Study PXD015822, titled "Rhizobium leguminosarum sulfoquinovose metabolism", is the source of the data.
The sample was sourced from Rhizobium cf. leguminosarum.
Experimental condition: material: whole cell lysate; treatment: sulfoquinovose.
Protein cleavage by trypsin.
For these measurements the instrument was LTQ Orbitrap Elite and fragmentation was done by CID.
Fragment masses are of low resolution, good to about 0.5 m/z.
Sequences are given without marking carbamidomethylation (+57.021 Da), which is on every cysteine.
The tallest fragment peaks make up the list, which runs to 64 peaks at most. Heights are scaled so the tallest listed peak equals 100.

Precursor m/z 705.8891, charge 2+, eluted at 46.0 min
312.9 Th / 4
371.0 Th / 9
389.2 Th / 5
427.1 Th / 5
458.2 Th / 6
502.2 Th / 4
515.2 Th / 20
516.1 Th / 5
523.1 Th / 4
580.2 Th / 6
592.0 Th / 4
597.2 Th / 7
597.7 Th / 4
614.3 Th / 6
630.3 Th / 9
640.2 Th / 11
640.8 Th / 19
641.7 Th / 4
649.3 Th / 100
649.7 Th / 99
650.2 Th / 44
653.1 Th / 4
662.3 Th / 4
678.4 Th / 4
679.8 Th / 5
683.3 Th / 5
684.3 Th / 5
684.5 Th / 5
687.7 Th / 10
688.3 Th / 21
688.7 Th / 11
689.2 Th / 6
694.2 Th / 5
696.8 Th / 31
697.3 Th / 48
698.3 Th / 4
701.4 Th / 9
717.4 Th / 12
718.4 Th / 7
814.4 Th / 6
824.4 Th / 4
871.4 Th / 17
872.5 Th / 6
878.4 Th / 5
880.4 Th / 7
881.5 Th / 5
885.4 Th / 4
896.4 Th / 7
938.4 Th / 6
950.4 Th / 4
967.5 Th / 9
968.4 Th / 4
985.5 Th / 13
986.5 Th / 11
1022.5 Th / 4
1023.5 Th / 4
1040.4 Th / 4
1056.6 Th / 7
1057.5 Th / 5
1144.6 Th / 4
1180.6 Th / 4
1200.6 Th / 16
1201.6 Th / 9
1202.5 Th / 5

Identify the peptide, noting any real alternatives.
IPGSANGLSVGSPVR 0.99

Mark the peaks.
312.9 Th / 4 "unknown"
371.0 Th / 9 "y_3"
389.2 Th / 5 "unknown"
427.1 Th / 5 "unknown"
458.2 Th / 6 "y_4"
502.2 Th / 4 "unknown"
515.2 Th / 20 "y_5"
516.1 Th / 5 "y_5 13C"
523.1 Th / 4 "b_6-NH3"
580.2 Th / 6 "b_7-NH3"
592.0 Th / 4 "unknown"
597.2 Th / 7 "b_7"
597.7 Th / 4 "unknown"
614.3 Th / 6 "y_6"
630.3 Th / 9 "unknown"
640.2 Th / 11 "y_14-H2O++"
640.8 Th / 19 "unknown"
641.7 Th / 4 "unknown"
649.3 Th / 100 "y_14++"
649.7 Th / 99 "unknown"
650.2 Th / 44 "unknown"
653.1 Th / 4 "unknown"
662.3 Th / 4 "unknown"
678.4 Th / 4 "unknown"
679.8 Th / 5 "unknown"
683.3 Th / 5 "y_7-H2O"
684.3 Th / 5 "y_7-NH3"
684.5 Th / 5 "unknown"
687.7 Th / 10 "unknown"
688.3 Th / 21 "unknown"
688.7 Th / 11 "unknown"
689.2 Th / 6 "unknown"
694.2 Th / 5 "unknown"
696.8 Th / 31 "unknown"
697.3 Th / 48 "precursor-H2O++"
698.3 Th / 4 "unknown"
701.4 Th / 9 "y_7"
717.4 Th / 12 "unknown"
718.4 Th / 7 "unknown"
814.4 Th / 6 "y_8"
824.4 Th / 4 "unknown"
871.4 Th / 17 "y_9"
872.5 Th / 6 "y_9 13C"
878.4 Th / 5 "b_10-H2O"
880.4 Th / 7 "unknown"
881.5 Th / 5 "unknown"
885.4 Th / 4 "unknown"
896.4 Th / 7 "b_10"
938.4 Th / 6 "unknown"
950.4 Th / 4 "unknown"
967.5 Th / 9 "y_10-H2O"
968.4 Th / 4 "unknown"
985.5 Th / 13 "y_10"
986.5 Th / 11 "unknown"
1022.5 Th / 4 "b_12-H2O"
1023.5 Th / 4 "unknown"
1040.4 Th / 4 "b_12"
1056.6 Th / 7 "y_11"
1057.5 Th / 5 "y_11 13C"
1144.6 Th / 4 "unknown"
1180.6 Th / 4 "unknown"
1200.6 Th / 16 "y_13"
1201.6 Th / 9 "y_13 13C"
1202.5 Th / 5 "unknown"

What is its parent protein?
Organic solvent ABC transporter substrate-binding protein (A4A59_27435, A0A154ICR2, Rhizobium leguminosarum), residues 44 to 58; the same sequence is also encoded elsewhere (other genes: 17).

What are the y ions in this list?
y3, y4, y5, y6, y7, y8, y9, y10, y11, y13 and y14.